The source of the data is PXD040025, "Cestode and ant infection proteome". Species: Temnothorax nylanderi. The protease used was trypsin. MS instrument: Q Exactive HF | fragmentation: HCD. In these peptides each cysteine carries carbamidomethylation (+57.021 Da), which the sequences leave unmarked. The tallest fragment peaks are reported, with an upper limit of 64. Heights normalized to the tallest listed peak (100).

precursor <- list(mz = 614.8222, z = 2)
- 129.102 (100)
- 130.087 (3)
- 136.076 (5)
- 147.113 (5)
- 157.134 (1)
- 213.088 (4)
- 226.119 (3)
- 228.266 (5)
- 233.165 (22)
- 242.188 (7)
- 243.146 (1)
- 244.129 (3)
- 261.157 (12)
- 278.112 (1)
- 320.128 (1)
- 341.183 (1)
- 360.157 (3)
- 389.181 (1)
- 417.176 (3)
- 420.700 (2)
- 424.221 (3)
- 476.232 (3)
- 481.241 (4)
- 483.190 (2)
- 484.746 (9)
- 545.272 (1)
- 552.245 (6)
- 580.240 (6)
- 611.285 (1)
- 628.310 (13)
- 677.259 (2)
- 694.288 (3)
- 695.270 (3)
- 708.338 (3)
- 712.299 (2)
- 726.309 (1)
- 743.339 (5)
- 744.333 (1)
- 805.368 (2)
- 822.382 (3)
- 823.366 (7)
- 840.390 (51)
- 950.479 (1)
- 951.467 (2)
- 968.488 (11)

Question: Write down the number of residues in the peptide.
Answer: Peptide length = 10 residues.

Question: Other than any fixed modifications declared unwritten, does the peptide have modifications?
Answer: No.

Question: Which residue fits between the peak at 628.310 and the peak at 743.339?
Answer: Here the gap is 115.029, a match for aspartate (D) with its residue mass of 115.027.

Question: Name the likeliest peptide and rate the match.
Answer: FLKPDFGYNK (prob. 99%)

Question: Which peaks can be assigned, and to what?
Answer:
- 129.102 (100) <y1-18>
- 130.087 (3) <y1-17>
- 136.076 (5) <imm. Y>
- 147.113 (5) <y1>
- 157.134 (1) <unknown>
- 213.088 (4) <int PD>
- 226.119 (3) <unknown>
- 228.266 (5) <unknown>
- 233.165 (22) <a2>
- 242.188 (7) <int LK>
- 243.146 (1) <b2-18>
- 244.129 (3) <y2-17>
- 261.157 (12) <b2>
- 278.112 (1) <int YN>
- 320.128 (1) <unknown>
- 341.183 (1) <int KPD>
- 360.157 (3) <int PDF>
- 389.181 (1) <unknown>
- 417.176 (3) <int PDFG>
- 420.700 (2) <y7^2+>
- 424.221 (3) <y3>
- 476.232 (3) <b8-17^2+>
- 481.241 (4) <y4>
- 483.190 (2) <int DFGY>
- 484.746 (9) <b8^2+>
- 545.272 (1) <unknown>
- 552.245 (6) <unknown>
- 580.240 (6) <int PDFGY>
- 611.285 (1) <y5-17>
- 628.310 (13) <y5>
- 677.259 (2) <unknown>
- 694.288 (3) <int PDFGYN>
- 695.270 (3) <unknown>
- 708.338 (3) <unknown>
- 712.299 (2) <unknown>
- 726.309 (1) <y6-17>
- 743.339 (5) <y6>
- 744.333 (1) <unknown>
- 805.368 (2) <unknown>
- 822.382 (3) <y7-18>
- 823.366 (7) <y7-17>
- 840.390 (51) <y7>
- 950.479 (1) <b8-18>
- 951.467 (2) <b8-17>
- 968.488 (11) <b8>

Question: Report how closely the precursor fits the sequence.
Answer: From the calculated m/z, 614.8217, an error of +0.8 ppm follows.